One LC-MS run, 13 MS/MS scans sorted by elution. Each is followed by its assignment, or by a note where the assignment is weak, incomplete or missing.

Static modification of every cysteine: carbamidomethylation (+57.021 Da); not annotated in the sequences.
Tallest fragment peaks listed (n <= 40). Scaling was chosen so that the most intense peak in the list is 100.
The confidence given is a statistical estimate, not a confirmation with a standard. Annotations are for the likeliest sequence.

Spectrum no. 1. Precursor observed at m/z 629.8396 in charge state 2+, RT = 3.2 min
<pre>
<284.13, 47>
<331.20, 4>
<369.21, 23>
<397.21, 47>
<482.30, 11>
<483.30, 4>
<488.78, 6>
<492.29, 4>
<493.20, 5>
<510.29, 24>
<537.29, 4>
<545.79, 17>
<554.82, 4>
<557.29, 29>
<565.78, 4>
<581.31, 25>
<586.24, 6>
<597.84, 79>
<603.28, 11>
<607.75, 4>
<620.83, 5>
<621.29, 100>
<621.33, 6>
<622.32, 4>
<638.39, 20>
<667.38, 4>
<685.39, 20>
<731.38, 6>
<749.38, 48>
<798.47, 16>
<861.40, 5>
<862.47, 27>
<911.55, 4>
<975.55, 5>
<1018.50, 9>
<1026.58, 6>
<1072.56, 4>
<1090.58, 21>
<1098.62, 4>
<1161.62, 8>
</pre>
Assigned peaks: 621.29 [y5] | 749.38 [y6 +K] | 862.47 [y7 +L] | 975.55 [y8 +L] | 1090.58 [y9 +D] | 545.79 [y9++] | 1161.62 [y10 +A] | 581.31 [y10++] | 284.13 [b3 +PAD] | 397.21 [b4 +L] | 510.29 [b5 +L] | 638.39 [b6 +K] | 331.20 [y3-CH4SO] | 557.29 [y5-CH4SO] | 603.28 [y5-H2O] | 685.39 [y6-CH4SO] | 731.38 [y6-H2O] | 798.47 [y7-CH4SO] | 911.55 [y8-CH4SO] | 1026.58 [y9-CH4SO] | 1072.56 [y9-H2O] | 537.29 [y9-NH3++] | 492.29 [b5-H2O] | 369.21 [a4] | 597.84 [parent-CH4SO++] | 620.83 [parent-H2O++] | 621.33 [parent-NH3++]
Proposed sequence: PADLLKPEM(ox)TK
P(correct): 98%
Observed mass: 1257.665 Da
Order taken from the database: P7-K11

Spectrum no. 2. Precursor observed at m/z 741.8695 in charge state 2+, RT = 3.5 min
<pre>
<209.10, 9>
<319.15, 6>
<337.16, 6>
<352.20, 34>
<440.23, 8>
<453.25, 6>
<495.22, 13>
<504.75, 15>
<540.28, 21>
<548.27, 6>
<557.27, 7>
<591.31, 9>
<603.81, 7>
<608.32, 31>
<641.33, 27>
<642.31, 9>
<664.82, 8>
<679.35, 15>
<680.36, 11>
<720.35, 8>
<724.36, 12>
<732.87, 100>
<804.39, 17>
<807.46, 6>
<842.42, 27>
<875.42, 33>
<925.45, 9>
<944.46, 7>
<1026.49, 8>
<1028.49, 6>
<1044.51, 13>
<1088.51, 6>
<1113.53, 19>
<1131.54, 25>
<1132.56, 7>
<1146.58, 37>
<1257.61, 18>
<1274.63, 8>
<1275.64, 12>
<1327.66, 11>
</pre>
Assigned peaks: 352.20 [y3 +PVH] | 540.28 [y5 +TS] | 641.33 [y6 +T] | 804.39 [y7 +Y] | 875.42 [y8 +A] | 1146.58 [y11 +GTI] | 1274.63 [y12 +Q] | 209.10 [b2 +HA] | 337.16 [b3 +Q] | 495.22 [b5 +GT] | 608.32 [b6 +I] | 679.35 [b7 +A] | 842.42 [b8 +Y] | 1044.51 [b10 +TT] | 1131.54 [b11 +S] | 1327.66 [b13 +PV] | 1257.61 [y12-NH3] | 664.82 [y13-NH3++] | 319.15 [b3-H2O] | 925.45 [b9-H2O] | 1026.49 [b10-H2O] | 1113.53 [b11-H2O] | 557.27 [b11-H2O++] | 732.87 [parent-H2O++] | 1275.64 [y12 iso1]
Proposed sequence: HAQGTIAYTTSPVH
P(correct): 99%
Observed mass: 1481.724 Da
Order taken from the database: H1-A2, G4-T5, P12-V13

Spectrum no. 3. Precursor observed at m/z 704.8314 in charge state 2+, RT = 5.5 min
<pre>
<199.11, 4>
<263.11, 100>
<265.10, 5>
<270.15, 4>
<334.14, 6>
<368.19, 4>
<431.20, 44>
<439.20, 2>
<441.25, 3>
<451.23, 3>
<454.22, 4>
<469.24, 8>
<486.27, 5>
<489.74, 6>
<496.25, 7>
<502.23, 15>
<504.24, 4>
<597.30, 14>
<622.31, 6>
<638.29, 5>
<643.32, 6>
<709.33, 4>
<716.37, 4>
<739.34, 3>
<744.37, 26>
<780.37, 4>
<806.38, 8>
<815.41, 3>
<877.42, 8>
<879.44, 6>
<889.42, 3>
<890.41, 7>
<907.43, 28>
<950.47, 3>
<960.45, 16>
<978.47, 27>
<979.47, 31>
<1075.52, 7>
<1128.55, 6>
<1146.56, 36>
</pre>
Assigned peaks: 263.11 [y2 +PM(ox)] | 334.14 [y3 +A] | 431.20 [y4 +P] | 502.23 [y5 +A] | 199.11 [b2 +TP] | 270.15 [b3 +A] | 469.24 [b5 +AQ] | 597.30 [b6 +Q] | 744.37 [b7 +F] | 907.43 [b8 +Y] | 978.47 [b9 +A] | 1075.52 [b10 +P] | 1146.56 [b11 +A] | 451.23 [b5-H2O] | 889.42 [b8-H2O] | 890.41 [b8-NH3] | 960.45 [b9-H2O] | 1128.55 [b11-H2O] | 441.25 [a5] | 716.37 [a7] | 879.44 [a8] | 950.47 [a9] | 368.19 [internal PAAQ] | 439.20 [internal QFY] | 496.25 [internal PAAQQ] | 643.32 [internal PAAQQF] | 979.47 [b9 iso1]
Proposed sequence: TPAAQQFYAPAPM(ox)
P(correct): 95%
Observed mass: 1407.648 Da
Order taken from the database: T1-P2, A4-Q5, P12-M13

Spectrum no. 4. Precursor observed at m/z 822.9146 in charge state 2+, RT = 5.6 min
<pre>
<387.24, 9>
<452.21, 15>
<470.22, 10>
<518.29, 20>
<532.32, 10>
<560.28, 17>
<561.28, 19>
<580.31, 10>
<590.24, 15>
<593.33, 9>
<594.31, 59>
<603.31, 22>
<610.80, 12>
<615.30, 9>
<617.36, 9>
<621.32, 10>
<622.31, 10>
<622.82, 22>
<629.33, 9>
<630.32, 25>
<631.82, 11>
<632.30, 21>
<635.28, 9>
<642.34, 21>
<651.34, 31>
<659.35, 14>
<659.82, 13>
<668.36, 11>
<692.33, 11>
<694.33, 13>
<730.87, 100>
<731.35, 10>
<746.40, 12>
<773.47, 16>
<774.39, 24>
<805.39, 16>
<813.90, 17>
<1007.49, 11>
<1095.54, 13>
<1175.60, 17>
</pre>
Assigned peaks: 518.29 [y5] | 617.36 [y6 +V] | 746.40 [y7 +E] | 1175.60 [y11] | 631.82 [y12++ +S] | 730.87 [y14++ +PT] | 774.39 [y15++ +S] | 470.22 [b5] | 622.82 [y12-H2O++] | 452.21 [b5-H2O] | 813.90 [parent-H2O++]
Proposed sequence: PSPTSPNFAEVGQSVK
P(correct): 90%
Observed mass: 1643.815 Da
Order taken from the database: P3-T4, P6-A9, G12-K16

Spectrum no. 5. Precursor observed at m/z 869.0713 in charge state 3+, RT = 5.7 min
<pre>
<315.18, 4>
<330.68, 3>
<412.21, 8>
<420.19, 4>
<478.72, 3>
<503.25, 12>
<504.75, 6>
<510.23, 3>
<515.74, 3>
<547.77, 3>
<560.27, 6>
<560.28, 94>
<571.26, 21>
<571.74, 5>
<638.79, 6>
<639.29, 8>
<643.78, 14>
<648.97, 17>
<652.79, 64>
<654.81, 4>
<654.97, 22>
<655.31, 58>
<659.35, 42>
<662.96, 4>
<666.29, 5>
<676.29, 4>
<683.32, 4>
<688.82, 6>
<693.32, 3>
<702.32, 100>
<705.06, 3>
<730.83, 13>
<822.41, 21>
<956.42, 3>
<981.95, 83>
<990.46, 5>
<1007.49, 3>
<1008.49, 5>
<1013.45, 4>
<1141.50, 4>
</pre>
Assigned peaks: 683.32 [b7] | 956.42 [b9 +WS] | 478.72 [b9++] | 1013.45 [b10 +G] | 1141.50 [b11 +Q] | 571.26 [b11++] | 652.79 [b12++ +Y] | 702.32 [b13++ +V] | 730.83 [b14++ +G] | 666.29 [b7-NH3] | 643.78 [b12-H2O++] | 693.32 [b13-H2O++]
Proposed sequence: NAHSATTWSGQYVGGAEARINTQW
P(correct): 55%
Observed mass: 2604.192 Da

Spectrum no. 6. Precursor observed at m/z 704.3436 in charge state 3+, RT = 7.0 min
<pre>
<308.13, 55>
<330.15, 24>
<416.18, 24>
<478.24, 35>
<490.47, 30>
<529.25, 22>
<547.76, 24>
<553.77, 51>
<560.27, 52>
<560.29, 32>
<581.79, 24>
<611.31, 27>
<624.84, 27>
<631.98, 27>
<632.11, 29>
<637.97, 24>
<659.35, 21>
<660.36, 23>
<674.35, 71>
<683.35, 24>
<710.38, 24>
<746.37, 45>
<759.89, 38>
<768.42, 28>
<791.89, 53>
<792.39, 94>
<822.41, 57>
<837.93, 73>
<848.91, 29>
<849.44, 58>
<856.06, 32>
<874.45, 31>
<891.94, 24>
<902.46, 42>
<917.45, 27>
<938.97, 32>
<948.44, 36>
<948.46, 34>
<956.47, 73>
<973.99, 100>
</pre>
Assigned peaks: 308.13 [y3 +AAM(ox)] | 791.89 [y15++] | 891.94 [y17++ +SL] | 416.18 [b4] | 529.25 [b5 +L] | 902.46 [b17++] | 759.89 [y15-CH4SO++] | 792.39 [y15++ iso1]
Proposed sequence: AEQSLPVFIHSHDTAGLAAM(ox)
P(correct): 40%
Observed mass: 2110.009 Da

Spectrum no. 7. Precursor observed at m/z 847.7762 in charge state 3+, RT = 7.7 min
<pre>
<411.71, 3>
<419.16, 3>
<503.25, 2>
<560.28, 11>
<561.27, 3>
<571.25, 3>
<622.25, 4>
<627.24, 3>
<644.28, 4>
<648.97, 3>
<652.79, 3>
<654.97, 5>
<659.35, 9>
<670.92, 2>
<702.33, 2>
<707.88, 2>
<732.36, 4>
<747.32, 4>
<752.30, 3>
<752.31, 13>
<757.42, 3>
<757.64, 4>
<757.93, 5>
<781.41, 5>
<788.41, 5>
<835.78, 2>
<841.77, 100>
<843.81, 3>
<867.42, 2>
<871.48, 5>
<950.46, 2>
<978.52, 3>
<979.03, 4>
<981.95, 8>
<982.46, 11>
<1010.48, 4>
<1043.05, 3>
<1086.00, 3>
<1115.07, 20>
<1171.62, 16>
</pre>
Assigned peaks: 707.88 [y12++] | 757.42 [y13++ +V] | 871.48 [y15++ +ID] | 978.52 [y17++ +DV] | 1043.05 [y18++ +E] | 1115.07 [y20++ +GS] | 1171.62 [y21++ +I] | 781.41 [y21+++] | 732.36 [y6-NH3] | 1010.48 [b10-H2O] | 841.77 [parent-H2O+++] | 757.93 [y13++ iso1] | 979.03 [y17++ iso1]
Proposed sequence: QAIGSEDVIDVRPADLLKPEM(ox)TK
P(correct): 85%
Observed mass: 2540.307 Da
Order taken from the database: Q1-A2, G4-S5, D7-V8, I9-D10, R12-K23

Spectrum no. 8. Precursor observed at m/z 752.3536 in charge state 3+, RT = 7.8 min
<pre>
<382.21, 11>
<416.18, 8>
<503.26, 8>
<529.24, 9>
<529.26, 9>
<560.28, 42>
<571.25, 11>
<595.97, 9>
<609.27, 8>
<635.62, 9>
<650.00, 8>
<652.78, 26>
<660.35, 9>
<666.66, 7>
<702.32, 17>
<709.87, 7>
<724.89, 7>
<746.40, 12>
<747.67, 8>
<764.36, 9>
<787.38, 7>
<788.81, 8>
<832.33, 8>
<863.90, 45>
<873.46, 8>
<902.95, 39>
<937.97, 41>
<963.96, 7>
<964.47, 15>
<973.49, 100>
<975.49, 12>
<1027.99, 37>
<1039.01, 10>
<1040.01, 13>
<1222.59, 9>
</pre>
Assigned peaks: 863.90 [y16++] | 963.96 [y18++ +SL] | 1027.99 [y19++ +Q] | 416.18 [b4] | 529.26 [b5 +L] | 937.97 [b18++] | 973.49 [b19++ +A] | 1039.01 [b20++ +M] | 964.47 [b19-H2O++]
Proposed sequence: AEQSLPVFIHSHDTAGLAAMC
P(correct): 90%
Observed mass: 2254.039 Da
Order taken from the database: A1-E2, P6-A18

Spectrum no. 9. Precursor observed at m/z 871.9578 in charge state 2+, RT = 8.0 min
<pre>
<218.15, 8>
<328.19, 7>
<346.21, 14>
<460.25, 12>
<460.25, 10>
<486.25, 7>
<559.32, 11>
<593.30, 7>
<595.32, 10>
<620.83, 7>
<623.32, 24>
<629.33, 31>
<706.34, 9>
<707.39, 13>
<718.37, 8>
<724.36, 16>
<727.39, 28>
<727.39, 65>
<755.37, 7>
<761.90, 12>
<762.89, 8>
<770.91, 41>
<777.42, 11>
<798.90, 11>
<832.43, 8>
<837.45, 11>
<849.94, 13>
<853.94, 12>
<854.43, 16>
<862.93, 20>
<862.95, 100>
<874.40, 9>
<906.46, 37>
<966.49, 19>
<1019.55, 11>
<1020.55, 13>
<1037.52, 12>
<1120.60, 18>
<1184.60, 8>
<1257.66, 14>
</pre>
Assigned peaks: 218.15 [y2 +AK] | 346.21 [y3 +Q] | 460.25 [y4 +N] | 559.32 [y5 +V] | 777.42 [y7 +AF] | 906.46 [y8 +E] | 1019.55 [y9 +I] | 1120.60 [y10 +T] | 1257.66 [y11 +H] | 629.33 [y11++] | 727.39 [y13++ +PV] | 770.91 [y14++ +S] | 486.25 [b5] | 623.32 [b6 +H] | 724.36 [b7 +T] | 837.45 [b8 +I] | 966.49 [b9 +E] | 1037.52 [b10 +A] | 1184.60 [b11 +F] | 798.90 [b15++] | 620.83 [y11-NH3++] | 761.90 [y14-H2O++] | 706.34 [b7-H2O] | 595.32 [a6] | 862.95 [parent-H2O++] | 1020.55 [y9 iso1]
Proposed sequence: TTSPVHTIEAFVNQAK
P(correct): 99%
Observed mass: 1741.901 Da
Order taken from the database: P4-V5

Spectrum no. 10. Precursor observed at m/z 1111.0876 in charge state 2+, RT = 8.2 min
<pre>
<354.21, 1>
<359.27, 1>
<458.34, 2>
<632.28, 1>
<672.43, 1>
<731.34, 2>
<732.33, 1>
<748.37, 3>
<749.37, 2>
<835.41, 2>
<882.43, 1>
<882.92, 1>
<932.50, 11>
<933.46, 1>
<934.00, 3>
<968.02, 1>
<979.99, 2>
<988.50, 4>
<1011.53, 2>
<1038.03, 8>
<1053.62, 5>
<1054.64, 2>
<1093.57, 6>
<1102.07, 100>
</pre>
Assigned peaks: 359.27 [y3 +LVK] | 458.34 [y4 +V] | 672.43 [y6 +VD] | 1053.62 [y10] | 932.50 [y18++] | 1011.53 [y20++ +TG] | 748.37 [b8] | 835.41 [b9 +S] | 882.43 [b18++] | 988.50 [b20++ +VL] | 1038.03 [b21++ +V] | 632.28 [b7-NH3] | 731.34 [b8-NH3] | 979.99 [b20-NH3++] | 1102.07 [parent-H2O++]
Proposed sequence: QATGPGHVSTTMPGNIVDVLVK
P(correct): 80%
Alternatives: QASAPGHVSTTMPGNIVDVLVK (5%)
Observed mass: 2220.161 Da

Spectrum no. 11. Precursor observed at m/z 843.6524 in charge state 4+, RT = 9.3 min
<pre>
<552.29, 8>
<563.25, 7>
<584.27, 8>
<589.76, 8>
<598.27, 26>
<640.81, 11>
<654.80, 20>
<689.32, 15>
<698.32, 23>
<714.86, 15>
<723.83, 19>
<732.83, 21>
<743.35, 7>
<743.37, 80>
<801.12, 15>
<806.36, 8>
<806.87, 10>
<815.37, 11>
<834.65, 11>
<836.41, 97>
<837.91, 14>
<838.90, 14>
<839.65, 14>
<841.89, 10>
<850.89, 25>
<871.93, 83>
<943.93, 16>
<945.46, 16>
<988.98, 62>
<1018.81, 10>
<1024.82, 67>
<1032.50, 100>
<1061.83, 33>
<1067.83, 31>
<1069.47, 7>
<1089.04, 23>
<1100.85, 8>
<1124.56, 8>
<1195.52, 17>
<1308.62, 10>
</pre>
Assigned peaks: 552.29 [y11++] | 714.86 [y14++ +TSH] | 743.37 [y15++ +G] | 836.41 [y16++ +W] | 871.93 [y17++ +A] | 945.46 [y18++ +F] | 988.98 [y19++ +S] | 1032.50 [y20++ +S] | 1089.04 [y21++ +I] | 1124.56 [y22++ +A] | 1024.82 [y30+++] | 1067.83 [y31+++ +E] | 801.12 [y31++++] | 1100.85 [y32+++ +V] | 1195.52 [b12] | 598.27 [b12++] | 1308.62 [b13 +I] | 654.80 [b13++] | 698.32 [b14++ +S] | 815.37 [b16++ +SF] | 850.89 [b17++ +A] | 943.93 [b18++ +W] | 732.83 [b15-H2O++] | 806.36 [b16-H2O++] | 806.87 [b16-NH3++] | 841.89 [b17-H2O++]
Proposed sequence: AVEN(deam)GADHIDTAISSFAWGTSHPGTESMVAALK
P(correct): 75%
Observed mass: 3370.580 Da

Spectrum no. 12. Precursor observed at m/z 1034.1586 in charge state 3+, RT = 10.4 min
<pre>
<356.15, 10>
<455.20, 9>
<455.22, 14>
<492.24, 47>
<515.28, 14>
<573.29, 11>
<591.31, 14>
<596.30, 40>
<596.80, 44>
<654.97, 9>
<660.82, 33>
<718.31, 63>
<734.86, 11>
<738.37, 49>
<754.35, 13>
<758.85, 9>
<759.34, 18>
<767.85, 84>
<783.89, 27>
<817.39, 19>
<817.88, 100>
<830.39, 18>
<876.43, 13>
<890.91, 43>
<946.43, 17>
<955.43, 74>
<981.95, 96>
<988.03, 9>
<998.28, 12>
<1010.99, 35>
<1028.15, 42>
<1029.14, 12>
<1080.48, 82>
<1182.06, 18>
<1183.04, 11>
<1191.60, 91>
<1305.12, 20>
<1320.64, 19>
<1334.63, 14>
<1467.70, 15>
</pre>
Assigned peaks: 492.24 [y6] | 591.31 [y7 +V] | 738.37 [y8 +F] | 1191.60 [y12] | 596.30 [y12++] | 1320.64 [y13 +E] | 660.82 [y13++] | 1467.70 [y14 +F] | 783.89 [y15++ +V] | 1010.99 [y19++] | 876.43 [b7] | 1080.48 [b9 +GM(ox)] | 718.31 [b12++ +PEE] | 767.85 [b13++ +V] | 817.39 [b14++ +V] | 890.91 [b15++ +F] | 955.43 [b16++ +E] | 1182.06 [b20++] | 1305.12 [b22++ +FV] | 573.29 [y7-H2O] | 758.85 [b13-H2O++] | 946.43 [b16-H2O++] | 1028.15 [parent-H2O+++] | 356.15 [internal PEE] | 596.80 [y12++ iso1]
Proposed sequence: HFYLSIDGM(ox)PEEVVFEPLNEFVSGGGSK
P(correct): 80%
Alternatives: HFYLSIDGM(ox)PEEVVFEPLNEFVGGGSSK (10%)
Observed mass: 3099.454 Da

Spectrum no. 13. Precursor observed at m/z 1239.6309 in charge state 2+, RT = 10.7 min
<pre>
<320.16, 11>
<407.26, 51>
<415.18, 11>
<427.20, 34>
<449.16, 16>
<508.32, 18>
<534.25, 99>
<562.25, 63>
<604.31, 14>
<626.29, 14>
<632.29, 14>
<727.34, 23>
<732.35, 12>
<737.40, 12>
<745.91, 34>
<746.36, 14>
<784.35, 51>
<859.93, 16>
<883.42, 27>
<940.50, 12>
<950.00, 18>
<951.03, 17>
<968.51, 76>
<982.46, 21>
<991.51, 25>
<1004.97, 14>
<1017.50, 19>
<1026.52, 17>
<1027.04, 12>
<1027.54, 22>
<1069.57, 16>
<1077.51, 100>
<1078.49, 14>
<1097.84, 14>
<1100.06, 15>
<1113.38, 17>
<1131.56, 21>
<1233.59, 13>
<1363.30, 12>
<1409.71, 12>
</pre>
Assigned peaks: 427.20 [y3 +FFN] | 626.29 [y5 +QA] | 727.34 [y6 +T] | 784.35 [y7 +G] | 883.42 [y8 +V] | 1409.71 [y13] | 415.18 [b4] | 562.25 [b5 +F] | 968.51 [b9] | 1069.57 [b10 +T] | 534.25 [a5] | 407.26 [internal PPLV] | 508.32 [internal PPLVT]
Proposed sequence: EDLGFPPLVTPTSQIVGTQAFFN
P(correct): 90%
Observed mass: 2477.247 Da
Order taken from the database: E1-G4, P6-V9, P11-I15, Q19-A20, F21-N23

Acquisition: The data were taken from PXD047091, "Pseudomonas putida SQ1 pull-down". The sample is from Pseudomonas putida. Lysates labelled with 10 µM ABP3 or DMSO (37 °C, 2 h), reduced/alkylated, precipitated, streptavidin pull-down, on-bead trypsin digest; EvoSep One 100SPD, 8 cm column, DDA on Bruker timsTOF HT. Conditions of this sample: strain: SQ1; material: cell lysate; medium: sulfoquinovose; extract: streptavidin pull-down, on-bead digest. The digest was prepared with trypsin. Measured on Bruker Daltonics timsTOF series.